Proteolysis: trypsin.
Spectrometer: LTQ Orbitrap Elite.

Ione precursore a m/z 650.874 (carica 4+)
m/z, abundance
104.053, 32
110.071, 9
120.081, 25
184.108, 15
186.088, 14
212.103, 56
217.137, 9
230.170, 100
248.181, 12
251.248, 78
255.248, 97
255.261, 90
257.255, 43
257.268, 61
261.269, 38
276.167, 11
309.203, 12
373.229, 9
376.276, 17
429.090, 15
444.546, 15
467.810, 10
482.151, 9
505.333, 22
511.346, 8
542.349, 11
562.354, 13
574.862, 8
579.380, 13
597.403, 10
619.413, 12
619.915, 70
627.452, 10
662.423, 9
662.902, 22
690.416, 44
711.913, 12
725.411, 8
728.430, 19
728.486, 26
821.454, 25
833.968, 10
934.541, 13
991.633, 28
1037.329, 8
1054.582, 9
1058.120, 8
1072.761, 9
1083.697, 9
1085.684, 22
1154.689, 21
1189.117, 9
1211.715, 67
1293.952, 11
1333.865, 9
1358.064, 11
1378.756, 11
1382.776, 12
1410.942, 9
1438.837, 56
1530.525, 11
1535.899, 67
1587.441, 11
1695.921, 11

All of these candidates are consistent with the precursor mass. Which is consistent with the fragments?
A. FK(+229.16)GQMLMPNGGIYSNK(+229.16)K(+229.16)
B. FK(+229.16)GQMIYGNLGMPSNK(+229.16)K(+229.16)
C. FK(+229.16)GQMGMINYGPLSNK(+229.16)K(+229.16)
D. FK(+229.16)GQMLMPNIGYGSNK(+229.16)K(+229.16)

Best fit: D
Tally of matched b and y ions: 11 for A, 8 for B, 6 for C and 14 for D.

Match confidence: 0.99
Annotated peaks:
104.053: imm(M)
120.081: imm(F)
230.170: cleaved tag
376.276: y1
467.810: y4++
505.333: b2
562.354: b3
662.423: a4
662.902: y8++
690.416: b4
821.454: b5
833.968: y11++
934.541: b6
991.633: y5
1154.689: y6
1211.715: y7
1438.837: y9
1535.899: y10